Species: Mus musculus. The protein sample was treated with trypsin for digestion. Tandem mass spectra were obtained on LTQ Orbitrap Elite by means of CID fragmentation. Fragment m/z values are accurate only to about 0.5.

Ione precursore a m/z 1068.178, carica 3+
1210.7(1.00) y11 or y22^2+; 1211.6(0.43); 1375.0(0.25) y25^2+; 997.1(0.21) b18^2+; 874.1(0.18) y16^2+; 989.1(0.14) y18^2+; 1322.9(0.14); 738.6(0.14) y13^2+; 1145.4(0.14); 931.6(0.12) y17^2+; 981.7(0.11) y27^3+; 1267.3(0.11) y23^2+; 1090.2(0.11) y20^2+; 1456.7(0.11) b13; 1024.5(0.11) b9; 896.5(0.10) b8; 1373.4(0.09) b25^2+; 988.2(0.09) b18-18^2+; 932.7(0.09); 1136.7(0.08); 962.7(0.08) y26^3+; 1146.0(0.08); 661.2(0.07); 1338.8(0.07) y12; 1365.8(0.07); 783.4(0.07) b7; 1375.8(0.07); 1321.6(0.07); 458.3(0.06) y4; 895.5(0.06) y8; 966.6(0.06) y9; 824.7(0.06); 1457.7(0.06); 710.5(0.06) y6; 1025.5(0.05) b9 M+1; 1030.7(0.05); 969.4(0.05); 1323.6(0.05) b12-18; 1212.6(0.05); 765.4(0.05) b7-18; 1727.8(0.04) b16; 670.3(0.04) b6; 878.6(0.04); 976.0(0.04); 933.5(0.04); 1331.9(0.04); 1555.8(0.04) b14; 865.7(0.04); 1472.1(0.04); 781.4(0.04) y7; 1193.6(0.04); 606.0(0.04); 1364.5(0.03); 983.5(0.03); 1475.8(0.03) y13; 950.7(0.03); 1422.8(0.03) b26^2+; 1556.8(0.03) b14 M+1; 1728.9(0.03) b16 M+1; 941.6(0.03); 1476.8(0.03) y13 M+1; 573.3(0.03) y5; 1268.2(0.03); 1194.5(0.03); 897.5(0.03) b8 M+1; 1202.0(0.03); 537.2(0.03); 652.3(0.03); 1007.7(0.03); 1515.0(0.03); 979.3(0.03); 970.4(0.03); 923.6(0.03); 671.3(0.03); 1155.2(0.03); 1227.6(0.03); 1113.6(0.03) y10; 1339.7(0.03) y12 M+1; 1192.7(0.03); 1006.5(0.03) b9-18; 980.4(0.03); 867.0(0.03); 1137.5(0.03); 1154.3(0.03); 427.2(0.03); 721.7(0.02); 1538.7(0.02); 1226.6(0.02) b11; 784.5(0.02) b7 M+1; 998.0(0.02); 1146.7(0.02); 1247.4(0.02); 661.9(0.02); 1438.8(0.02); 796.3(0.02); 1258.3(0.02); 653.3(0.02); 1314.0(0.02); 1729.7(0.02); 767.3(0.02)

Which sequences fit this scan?
LFGHSQLLQSDDDVGDHQPFANAHDVLAR [0.99]

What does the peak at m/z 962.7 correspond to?
Ion: y26^3+. m/z: 962.7. Corresponds to the last 26 residues (HSQLLQSDDDVGDHQPFANAHDVLAR), charge 3+.

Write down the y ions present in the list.
y4, y5, y6, y7, y8, y9, y10, y12, y13, y16, y17, y18, y20, y23, y25, y26 and y27.

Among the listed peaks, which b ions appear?
b6, b7, b8, b9, b11, b13, b14, b16, b18, b25 and b26.

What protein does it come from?
Transmembrane protein 9B (Tmem9b, Q9JJR8), residues 134 to 162.